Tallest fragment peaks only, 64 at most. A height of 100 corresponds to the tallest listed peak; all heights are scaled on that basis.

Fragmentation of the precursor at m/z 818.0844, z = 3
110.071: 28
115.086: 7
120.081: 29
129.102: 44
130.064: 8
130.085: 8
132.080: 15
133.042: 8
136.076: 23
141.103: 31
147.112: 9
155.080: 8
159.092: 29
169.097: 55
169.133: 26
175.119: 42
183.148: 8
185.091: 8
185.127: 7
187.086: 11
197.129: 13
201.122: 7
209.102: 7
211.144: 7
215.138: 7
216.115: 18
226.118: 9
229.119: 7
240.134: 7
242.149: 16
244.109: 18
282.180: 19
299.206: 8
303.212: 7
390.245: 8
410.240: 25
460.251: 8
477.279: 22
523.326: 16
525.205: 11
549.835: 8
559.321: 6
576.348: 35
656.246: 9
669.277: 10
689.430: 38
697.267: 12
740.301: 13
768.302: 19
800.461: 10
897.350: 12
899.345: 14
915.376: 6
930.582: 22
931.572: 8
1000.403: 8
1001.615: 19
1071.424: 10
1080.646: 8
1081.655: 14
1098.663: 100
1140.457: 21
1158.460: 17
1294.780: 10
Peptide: GWGGDSHAMTASPVPALQLVSSKR
Est. probability: 99%
PTMs: none
Chemical formula: C106H170N32O33S
Monoisotopic mass: 2451.2329 Da
Matched intensity: 73%
Neutral mass: 2451.231 Da
Stretches of unproven order: G1-W2, G3-H7, P13-V14, L17-Q18
Fragment matches: 110.07 -> immonium H, 141.10 -> PA-CO internal, 159.09 -> immonium W, 169.10 -> PA internal, 169.13 -> PV-CO internal, 175.12 -> y1, 185.09 -> SP internal, 185.13 -> AL internal, 197.13 -> PV internal, 209.10 -> HA internal, 216.12 -> a2, 242.15 -> LQ internal, 244.11 -> b2, 282.18 -> PAL internal, 303.21 -> y2, 390.25 -> y3, 410.24 -> PALQ internal, 460.25 -> y4-NH3, 477.28 -> y4, 523.33 -> PALQL internal, 549.84 -> y10^2, 559.32 -> y5-NH3, 576.35 -> y5, 669.28 -> a7, 689.43 -> y6, 697.27 -> b7, 768.30 -> b8, 800.46 -> y7-NH3, 899.35 -> b9, 930.58 -> y8, 1000.40 -> b10, 1001.62 -> y9, 1071.42 -> b11, 1080.65 -> y10-H2O, 1081.66 -> y10-NH3, 1098.66 -> y10, 1140.46 -> b12-H2O, 1158.46 -> b12, 1294.78 -> y12

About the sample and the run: Sample details: run type: standard. Fragmentation technique: HCD. These are synthetic peptides, not a digest.